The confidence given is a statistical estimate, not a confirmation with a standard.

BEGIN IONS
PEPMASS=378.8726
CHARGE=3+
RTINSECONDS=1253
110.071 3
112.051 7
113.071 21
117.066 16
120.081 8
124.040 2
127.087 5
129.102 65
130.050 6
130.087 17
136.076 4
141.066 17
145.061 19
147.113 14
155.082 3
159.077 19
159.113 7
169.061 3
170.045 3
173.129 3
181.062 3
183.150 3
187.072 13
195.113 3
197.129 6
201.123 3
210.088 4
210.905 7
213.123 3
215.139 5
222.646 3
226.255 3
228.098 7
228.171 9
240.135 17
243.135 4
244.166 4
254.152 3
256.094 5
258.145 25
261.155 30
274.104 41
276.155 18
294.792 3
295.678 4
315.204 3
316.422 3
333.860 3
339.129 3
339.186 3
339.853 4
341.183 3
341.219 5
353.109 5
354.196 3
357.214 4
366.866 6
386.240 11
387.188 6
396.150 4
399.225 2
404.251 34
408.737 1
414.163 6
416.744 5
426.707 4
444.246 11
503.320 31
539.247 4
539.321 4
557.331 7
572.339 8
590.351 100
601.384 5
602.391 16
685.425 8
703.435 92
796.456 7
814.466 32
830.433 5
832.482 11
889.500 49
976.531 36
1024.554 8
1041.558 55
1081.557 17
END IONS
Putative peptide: GTSGELSVKEK
Posterior probability: 0.99
Modified residues: none
Elemental formula: C47H83N13O19
Intensity explained: 69%
Bonds covered: 9 of 10
Species: Homo sapiens
Order not shown by the fragments: G1-T2
Assignments:
  590.351 y5
  703.435 y6
  129.102 y1-18
  889.500 y8
  274.104 int. SGE
  976.531 y9
  404.251 y3
  814.466 y7-18
  503.320 y4
  258.145 y2-18
  145.061 int. SG
  159.077 b2
  276.155 y2
  141.066 b2-18
  130.087 y1-17
  117.066 int. SG-28
  147.113 y1
  187.072 int. GE
  832.482 y7
  386.240 y3-18
  444.246 int. SVKE
  228.171 int. VK
  572.339 y5-18
  685.425 y6-18
  228.098 b3-18
  387.188 int. SGEL
  414.163 b5-18
  256.094 int. SGE-18
  215.139 int. EL-28
  416.744 y7(2+)
  295.678 y5(2+)
  243.135 int. EL
  357.214 int. VKE
  315.204 int. SVK
  169.061 int. GE-18
  201.123 int. LS
  173.129 int. LS-28

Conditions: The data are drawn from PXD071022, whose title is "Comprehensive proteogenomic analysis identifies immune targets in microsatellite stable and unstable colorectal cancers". The sample was obtained from Homo sapiens. Sample details: material: primary tumor tissue (colon); clinical group: gastrointestinal stromal tumor; extract: HLA class I peptides (W6/32 immunoprecipitation). Keep in mind that nobody digested this sample with a protease before measuring it. MS instrument: Orbitrap Ascend.